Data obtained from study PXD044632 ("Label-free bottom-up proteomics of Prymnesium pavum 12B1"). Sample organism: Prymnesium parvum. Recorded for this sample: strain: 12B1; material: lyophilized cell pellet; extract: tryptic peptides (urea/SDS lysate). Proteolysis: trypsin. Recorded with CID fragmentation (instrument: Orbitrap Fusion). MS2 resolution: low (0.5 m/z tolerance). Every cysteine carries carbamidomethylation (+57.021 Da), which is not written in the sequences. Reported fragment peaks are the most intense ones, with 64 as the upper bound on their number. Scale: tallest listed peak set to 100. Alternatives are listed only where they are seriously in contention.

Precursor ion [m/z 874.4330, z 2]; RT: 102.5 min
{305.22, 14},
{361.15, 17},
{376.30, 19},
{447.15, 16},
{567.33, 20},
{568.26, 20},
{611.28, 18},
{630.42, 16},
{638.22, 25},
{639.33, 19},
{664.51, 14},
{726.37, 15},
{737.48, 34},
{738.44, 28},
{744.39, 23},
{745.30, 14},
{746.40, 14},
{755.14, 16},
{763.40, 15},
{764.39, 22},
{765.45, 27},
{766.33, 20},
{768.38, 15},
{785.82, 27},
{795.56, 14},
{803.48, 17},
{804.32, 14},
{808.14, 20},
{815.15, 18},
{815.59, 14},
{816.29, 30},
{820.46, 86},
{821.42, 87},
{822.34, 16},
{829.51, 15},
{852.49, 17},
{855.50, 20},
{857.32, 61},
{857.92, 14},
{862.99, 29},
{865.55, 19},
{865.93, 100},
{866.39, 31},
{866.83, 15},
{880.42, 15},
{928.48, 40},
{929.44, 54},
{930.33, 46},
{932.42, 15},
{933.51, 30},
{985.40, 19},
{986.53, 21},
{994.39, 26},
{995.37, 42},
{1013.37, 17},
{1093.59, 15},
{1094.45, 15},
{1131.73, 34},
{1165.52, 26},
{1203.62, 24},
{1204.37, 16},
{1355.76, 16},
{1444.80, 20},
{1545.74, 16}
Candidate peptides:
* (fo)-AITDSLDALGNTTAATGK, tentative
Measured neutral mass: 1746.851 Da
Fragment matches: 820.46 y9 | 928.48 b9 | 866.39 parent-NH3^2+ | 933.51 y10 | 744.39 b7 | 986.53 y11-H2O | 376.30 y4 | 865.55 parent-H2O^2+ | 985.40 b10 | 611.28 b6-H2O | 803.48 y9-NH3 | 447.15 y5 | 1355.76 b14-NH3 | 726.37 b7-H2O | 768.38 y16^2+ | 763.40 y8 | 746.40 y8-NH3 | 815.59 b8 | 305.22 y3 | 745.30 b7 13C